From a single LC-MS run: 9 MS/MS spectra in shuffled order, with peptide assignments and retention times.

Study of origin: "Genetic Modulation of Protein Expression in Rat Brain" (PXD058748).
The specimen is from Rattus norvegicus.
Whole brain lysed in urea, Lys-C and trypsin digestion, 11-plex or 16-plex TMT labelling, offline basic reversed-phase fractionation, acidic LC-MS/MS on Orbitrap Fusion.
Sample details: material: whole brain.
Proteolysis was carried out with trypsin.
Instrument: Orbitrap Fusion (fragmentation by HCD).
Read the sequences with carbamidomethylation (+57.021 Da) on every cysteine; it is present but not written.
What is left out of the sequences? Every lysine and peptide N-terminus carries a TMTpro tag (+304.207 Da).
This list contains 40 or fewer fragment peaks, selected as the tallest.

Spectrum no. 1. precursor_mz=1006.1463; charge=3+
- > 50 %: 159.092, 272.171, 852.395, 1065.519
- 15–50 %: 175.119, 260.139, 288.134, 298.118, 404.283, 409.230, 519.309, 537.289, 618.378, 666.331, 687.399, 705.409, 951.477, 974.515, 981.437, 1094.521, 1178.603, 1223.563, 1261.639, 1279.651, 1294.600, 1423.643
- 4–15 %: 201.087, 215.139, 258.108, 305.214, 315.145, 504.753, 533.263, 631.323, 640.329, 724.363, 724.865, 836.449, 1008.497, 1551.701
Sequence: VDVSMDGGLTWQEAELEGEEQHPR
Match confidence: 99%
Fragment annotation: y1 = 175.119, y2 = 272.171, y3 = 409.230, y4 = 537.289, y5 = 666.331, y7 = 852.395, y8 = 981.437, y9 = 1094.521, y10 = 1223.563, y11 = 1294.600, y12 = 1423.643, y13 = 1551.701, b1 = 404.283, b2 = 519.309, b3 = 618.378, b4 = 705.409, b5 = 836.449, b6 = 951.477, b7 = 1008.497, b8 = 1065.519, b9 = 1178.603, b10 = 1279.651, b4-H2O = 687.399, b10-H2O = 1261.639, internal EA = 201.087, internal LT = 215.139, internal QE = 258.108, internal TW-CO = 260.139, internal TW = 288.134, internal WQ = 315.145, immonium W = 159.092, tag ion = 305.214
tR = 79.5 min

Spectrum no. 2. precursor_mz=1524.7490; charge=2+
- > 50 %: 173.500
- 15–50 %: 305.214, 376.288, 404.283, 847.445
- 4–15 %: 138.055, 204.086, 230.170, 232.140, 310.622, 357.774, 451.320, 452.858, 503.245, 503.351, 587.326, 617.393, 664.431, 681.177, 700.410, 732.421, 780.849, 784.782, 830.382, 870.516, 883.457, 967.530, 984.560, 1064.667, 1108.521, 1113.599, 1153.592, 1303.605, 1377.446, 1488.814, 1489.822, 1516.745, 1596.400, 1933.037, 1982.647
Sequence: VVNDDCTHEADVYIENGIIQQVGR
Match confidence: 99%
Fragment annotation: y2 = 232.140, y5 = 587.326, y6 = 700.410, y8 = 870.516, y9 = 984.560, y10 = 1113.599, y13 = 1488.814, b1 = 404.283, b2 = 503.351, b3 = 617.393, b4 = 732.421, b5 = 847.445, b7 = 1108.521, b12²⁺ = 830.382, y9-NH3 = 967.530, a1 = 376.288, tag ion = 305.214, y13+i = 1489.822
tR = 84.1 min

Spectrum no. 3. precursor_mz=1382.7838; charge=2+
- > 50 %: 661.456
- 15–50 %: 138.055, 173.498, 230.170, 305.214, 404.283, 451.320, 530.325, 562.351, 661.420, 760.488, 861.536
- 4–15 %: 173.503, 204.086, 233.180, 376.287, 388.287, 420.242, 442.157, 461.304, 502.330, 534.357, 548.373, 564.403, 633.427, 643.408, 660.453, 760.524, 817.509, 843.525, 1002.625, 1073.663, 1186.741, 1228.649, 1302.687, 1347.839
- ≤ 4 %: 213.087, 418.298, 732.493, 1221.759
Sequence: VGTVVTPDNDIYIAGGQVPLK
Match confidence: 99%
Fragment annotation: y1 = 451.320, y2 = 564.403, y3 = 661.456, y4 = 760.524, y7 = 1002.625, y8 = 1073.663, y9 = 1186.741, b1 = 404.283, b2 = 461.304, b3 = 562.351, b4 = 661.420, b5 = 760.488, b6 = 861.536, b10 = 1302.687, b4-H2O = 643.408, b6-H2O = 843.525, a1 = 376.287, a3 = 534.357, a4 = 633.427, a5 = 732.493, internal PD = 213.087, internal PDND = 442.157, tag ion = 305.214
tR = 90.5 min

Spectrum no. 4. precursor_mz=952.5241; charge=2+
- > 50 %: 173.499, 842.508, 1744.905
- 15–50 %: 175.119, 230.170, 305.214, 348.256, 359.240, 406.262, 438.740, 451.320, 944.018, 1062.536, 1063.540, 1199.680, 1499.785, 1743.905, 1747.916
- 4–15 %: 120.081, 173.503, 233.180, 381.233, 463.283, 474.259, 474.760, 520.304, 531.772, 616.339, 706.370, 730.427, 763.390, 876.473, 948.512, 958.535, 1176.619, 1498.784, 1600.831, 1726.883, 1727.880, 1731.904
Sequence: TGGGEGLADLLQELAR
Match confidence: 99%
Fragment annotation: y1 = 175.119, y3 = 359.240, y5 = 616.339, y7 = 842.508, y15 = 1498.784, b1 = 406.262, b2 = 463.283, b3 = 520.304, b5 = 706.370, b6 = 763.390, b7 = 876.473, b9 = 1062.536, parent-NH3²⁺ = 944.018, tag ion = 305.214, b9+i = 1063.540
tR = 98.0 min

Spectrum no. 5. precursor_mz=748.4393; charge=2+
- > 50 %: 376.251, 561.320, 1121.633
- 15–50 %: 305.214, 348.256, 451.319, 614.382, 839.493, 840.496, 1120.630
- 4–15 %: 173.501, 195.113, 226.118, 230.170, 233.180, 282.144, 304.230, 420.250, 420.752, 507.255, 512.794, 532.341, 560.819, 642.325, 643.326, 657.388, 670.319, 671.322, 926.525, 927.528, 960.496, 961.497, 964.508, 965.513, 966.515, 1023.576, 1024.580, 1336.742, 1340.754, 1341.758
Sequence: APPSPQYK
Match confidence: 99%
Fragment annotation: y1 = 451.319, y2 = 614.382, y4 = 839.493, y4²⁺ = 420.250, y5 = 926.525, y6 = 1023.576, y7 = 1120.630, y7²⁺ = 560.819, b1 = 376.251, b4 = 657.388, a1 = 348.256, internal PP = 195.113, internal PQ = 226.118, internal PPS = 282.144, internal PPSPQ = 507.255, internal PPSPQY = 670.319, tag ion = 305.214
tR = 29.4 min

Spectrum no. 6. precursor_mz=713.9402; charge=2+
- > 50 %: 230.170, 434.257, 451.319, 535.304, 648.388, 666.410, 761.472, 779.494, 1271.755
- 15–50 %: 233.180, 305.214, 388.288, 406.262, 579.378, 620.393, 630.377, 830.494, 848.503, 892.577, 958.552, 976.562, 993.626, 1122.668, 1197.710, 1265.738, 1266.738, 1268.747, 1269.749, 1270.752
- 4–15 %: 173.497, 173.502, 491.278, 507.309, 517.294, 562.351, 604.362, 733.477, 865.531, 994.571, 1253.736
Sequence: ETILSQK
Match confidence: 99%
Fragment annotation: y1 = 451.319, y2 = 579.378, y3 = 666.410, y4 = 779.494, y5 = 892.577, y6 = 993.626, b1 = 434.257, b2 = 535.304, b3 = 648.388, b4 = 761.472, b5 = 848.503, b6 = 976.562, y2-NH3 = 562.351, b2-H2O = 517.294, b3-H2O = 630.377, b5-H2O = 830.494, b6-H2O = 958.552, a1 = 406.262, a2 = 507.309, a3 = 620.393, a4 = 733.477, tag ion = 305.214
tR = 41.8 min

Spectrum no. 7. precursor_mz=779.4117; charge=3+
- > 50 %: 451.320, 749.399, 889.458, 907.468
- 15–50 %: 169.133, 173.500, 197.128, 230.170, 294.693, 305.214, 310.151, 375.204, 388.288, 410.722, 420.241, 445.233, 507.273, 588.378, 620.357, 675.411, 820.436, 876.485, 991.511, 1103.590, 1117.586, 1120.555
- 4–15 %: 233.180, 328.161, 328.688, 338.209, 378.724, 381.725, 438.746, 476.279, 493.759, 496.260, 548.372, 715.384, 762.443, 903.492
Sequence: DSLEASPVLEDNSSHK
Match confidence: 99%
Fragment annotation: y1 = 451.320, y2 = 588.378, y2²⁺ = 294.693, y3 = 675.411, y3²⁺ = 338.209, y4 = 762.443, y4²⁺ = 381.725, y5 = 876.485, y5²⁺ = 438.746, y6 = 991.511, y6²⁺ = 496.260, y7 = 1120.555, y10²⁺ = 715.384, b1 = 420.241, b2 = 507.273, b3 = 620.357, b4 = 749.399, b5 = 820.436, b6 = 907.468, b8 = 1103.590, b6-H2O = 889.458, internal PV-CO = 169.133, internal PV = 197.128, tag ion = 305.214
tR = 44.3 min

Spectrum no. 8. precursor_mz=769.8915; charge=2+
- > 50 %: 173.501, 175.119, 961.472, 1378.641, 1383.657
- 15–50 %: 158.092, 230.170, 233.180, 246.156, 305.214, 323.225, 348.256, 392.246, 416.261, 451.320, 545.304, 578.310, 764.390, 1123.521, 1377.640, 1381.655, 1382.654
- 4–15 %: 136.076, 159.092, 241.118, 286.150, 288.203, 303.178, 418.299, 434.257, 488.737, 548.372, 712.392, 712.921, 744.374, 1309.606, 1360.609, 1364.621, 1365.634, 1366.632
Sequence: SADWTEELGAR
Match confidence: 99%
Fragment annotation: y1 = 175.119, y2 = 246.156, y3 = 303.178, y4 = 416.261, y5 = 545.304, y8 = 961.472, b1 = 392.246, b3 = 578.310, b4 = 764.390, b7 = 1123.521, y1-NH3 = 158.092, y3-NH3 = 286.150, immonium W = 159.092, tag ion = 305.214
tR = 52.5 min

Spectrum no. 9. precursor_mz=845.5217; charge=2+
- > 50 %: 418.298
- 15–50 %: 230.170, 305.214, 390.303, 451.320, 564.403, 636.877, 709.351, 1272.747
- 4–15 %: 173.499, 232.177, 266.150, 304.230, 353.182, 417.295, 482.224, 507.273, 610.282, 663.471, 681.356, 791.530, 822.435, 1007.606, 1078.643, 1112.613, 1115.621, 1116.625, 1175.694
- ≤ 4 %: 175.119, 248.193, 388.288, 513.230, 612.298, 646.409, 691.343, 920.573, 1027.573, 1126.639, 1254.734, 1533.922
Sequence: LPPASEQVIK
Match confidence: 99%
Fragment annotation: y1 = 451.320, y2 = 564.403, y3 = 663.471, y4 = 791.530, y5 = 920.573, y6 = 1007.606, y7 = 1078.643, y8 = 1175.694, y9 = 1272.747, y9²⁺ = 636.877, b1 = 418.298, b7 = 1027.573, b8 = 1126.639, y9-H2O = 1254.734, a1 = 390.303, internal PPA = 266.150, internal PPAS = 353.182, internal PPASE = 482.224, internal PASEQ = 513.230, internal PPASEQ = 610.282, internal PASEQV = 612.298, tag ion = 305.214
tR = 59.0 min